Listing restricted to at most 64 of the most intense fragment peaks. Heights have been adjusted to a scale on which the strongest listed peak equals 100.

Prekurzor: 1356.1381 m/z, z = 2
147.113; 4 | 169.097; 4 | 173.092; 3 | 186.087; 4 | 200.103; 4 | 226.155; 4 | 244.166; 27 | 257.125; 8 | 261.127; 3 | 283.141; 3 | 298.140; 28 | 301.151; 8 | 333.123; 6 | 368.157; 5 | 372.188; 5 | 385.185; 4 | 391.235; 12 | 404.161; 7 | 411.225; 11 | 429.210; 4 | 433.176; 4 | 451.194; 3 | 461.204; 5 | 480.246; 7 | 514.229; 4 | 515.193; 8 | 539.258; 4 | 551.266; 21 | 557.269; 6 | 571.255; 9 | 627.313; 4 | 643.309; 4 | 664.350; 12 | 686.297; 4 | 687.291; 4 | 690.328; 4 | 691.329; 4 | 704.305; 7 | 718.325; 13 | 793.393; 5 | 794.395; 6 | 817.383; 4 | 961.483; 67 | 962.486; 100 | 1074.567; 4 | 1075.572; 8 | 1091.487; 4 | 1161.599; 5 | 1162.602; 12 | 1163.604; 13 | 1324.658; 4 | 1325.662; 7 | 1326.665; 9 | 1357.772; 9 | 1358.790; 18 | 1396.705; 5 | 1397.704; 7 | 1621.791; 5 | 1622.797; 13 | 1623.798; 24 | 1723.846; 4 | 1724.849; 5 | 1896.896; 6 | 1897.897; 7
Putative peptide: TAQAGQM(+15.99)LGDTPEAYSIPAEIC(+57.02)FPK (0.99)
Elemental formula: C118H183N29O40S2 | Precursor mass error: -0.1 ppm | Explained intensity: 50% | Bonds covered: 18 of 24 | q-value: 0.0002 | Measured neutral mass: 2710.262 Da
What each peak is: 147.113 = y1, 244.166 = y2, 391.235 = y3, 551.266 = y4, 664.350 = y5, 793.393 = y6, 961.483 = y8, 1074.567 = y9, 1161.599 = y10, 1324.658 = y11, 1621.791 = y14, 173.092 = b2, 301.151 = b3, 372.188 = b4, 429.210 = b5, 557.269 = b6, 704.305 = b7, 817.383 = b8, 226.155 = y2-H2O, 283.141 = b3-H2O, 539.258 = b6-H2O, 686.297 = b7-H2O, 257.125 = internal QAG, 298.140 = internal PEA, 333.123 = internal GQM(+15.99), 385.185 = internal QAGQ, 404.161 = internal AGQM(+15.99), 411.225 = internal IPAE, 433.176 = internal M(+15.99)LGD, 461.204 = internal PEAY, 571.255 = internal PAEIC(+57.02), 718.325 = internal PAEIC(+57.02)F

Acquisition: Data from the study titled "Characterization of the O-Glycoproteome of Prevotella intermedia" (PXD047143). Taxon: Prevotella intermedia ATCC 25611 = DSM 20706. Recorded for this sample: strain: ATCC 25611. Digested with trypsin. MS instrument: Orbitrap Fusion Lumos | fragmentation: HCD.